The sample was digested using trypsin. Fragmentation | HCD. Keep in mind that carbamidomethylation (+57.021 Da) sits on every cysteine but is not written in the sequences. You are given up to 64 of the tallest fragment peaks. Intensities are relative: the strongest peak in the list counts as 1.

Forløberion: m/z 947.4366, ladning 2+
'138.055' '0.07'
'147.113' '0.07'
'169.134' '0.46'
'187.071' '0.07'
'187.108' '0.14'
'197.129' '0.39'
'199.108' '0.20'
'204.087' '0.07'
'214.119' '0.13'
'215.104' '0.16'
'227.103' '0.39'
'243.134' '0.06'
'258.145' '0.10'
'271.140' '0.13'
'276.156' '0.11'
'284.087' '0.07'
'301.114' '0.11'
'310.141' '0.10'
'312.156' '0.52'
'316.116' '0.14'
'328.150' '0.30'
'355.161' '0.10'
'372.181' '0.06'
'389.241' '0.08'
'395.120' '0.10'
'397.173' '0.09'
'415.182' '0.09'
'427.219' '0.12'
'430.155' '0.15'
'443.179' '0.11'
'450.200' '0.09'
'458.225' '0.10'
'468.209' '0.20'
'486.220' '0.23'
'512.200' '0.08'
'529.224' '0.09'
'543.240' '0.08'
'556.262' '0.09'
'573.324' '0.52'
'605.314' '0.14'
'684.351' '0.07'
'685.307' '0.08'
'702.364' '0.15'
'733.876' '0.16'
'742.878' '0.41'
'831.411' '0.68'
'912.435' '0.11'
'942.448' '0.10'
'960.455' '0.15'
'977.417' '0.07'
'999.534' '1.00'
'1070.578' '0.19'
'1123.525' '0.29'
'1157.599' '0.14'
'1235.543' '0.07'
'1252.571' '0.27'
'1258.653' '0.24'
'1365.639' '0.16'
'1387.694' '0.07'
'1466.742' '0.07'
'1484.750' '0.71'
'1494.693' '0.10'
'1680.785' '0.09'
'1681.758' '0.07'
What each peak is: 147.11 y1, 214.12 b2, 258.15 y2-H2O, 271.14 b3, 276.16 y2, 301.11 internal-NGE, 316.12 internal-GEE, 389.24 y3, 430.16 internal-NGEE, 443.18 internal-Q[+0.9840]PES, 512.20 b5-NH3, 529.22 b5, 556.26 internal-PESEI, 605.31 y5, 685.31 internal-PESEIE, 831.41 y7, 942.45 y8-H2O, 960.46 y8, 1123.53 y9, 1235.54 y10-NH3, 1252.57 y10, 1365.64 y11, 1494.69 y12
Rank 1: VNGEEIEYQ[+0.9840]PESEIEK
Estimated probability: 99%
Also possible: none
Mods: deamidation on Q9
Formula: C81H124N18O34
Calculated monoisotopic mass: 1892.8527 Da
Precursor error: +3.1 ppm
Intensity explained: 29%
Bond coverage: 12 of 15
Measured neutral mass: 1892.859 Da